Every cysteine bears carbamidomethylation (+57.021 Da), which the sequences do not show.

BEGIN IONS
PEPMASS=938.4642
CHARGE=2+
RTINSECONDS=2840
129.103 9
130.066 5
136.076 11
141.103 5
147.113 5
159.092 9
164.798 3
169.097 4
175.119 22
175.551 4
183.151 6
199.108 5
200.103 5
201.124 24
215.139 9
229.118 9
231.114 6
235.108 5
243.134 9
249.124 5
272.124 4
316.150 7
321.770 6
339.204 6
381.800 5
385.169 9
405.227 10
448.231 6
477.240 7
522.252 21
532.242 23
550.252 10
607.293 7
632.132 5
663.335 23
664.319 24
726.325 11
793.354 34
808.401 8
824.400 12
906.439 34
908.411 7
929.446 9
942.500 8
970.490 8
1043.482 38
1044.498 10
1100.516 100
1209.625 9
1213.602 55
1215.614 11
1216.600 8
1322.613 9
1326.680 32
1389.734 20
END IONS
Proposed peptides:
1. DISSFLLGHIEGSDMVR [99%]
Theoretical neutral mass: 1874.9196 Da
Precursor mass error: -3.1 ppm
Bond coverage: 12 of 16
Taxon: Homo sapiens
Observed mass: 1874.914 Da
Explained peaks: 175.119: y1 | 201.124: a2 | 215.139: internal IE-CO | 229.118: b2 | 231.114: internal MV | 235.108: internal SF | 243.134: internal IE | 316.150: b3 | 385.169: b4-H2O | 405.227: y3 | 522.252: y9++ | 532.242: b5-H2O | 550.252: b5 | 607.293: y5 | 663.335: b6 | 664.319: y6 | 793.354: y7 | 824.400: y15++ | 906.439: y8 | 929.446: precursor-H2O++ | 942.500: a9 | 970.490: b9 | 1043.482: y9 | 1100.516: y10 | 1213.602: y11 | 1326.680: y12

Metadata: organism=Homo sapiens. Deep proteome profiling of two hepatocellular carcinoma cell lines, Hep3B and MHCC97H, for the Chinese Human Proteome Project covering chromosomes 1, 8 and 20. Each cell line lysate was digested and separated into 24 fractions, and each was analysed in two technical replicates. Fragmentation technique: HCD.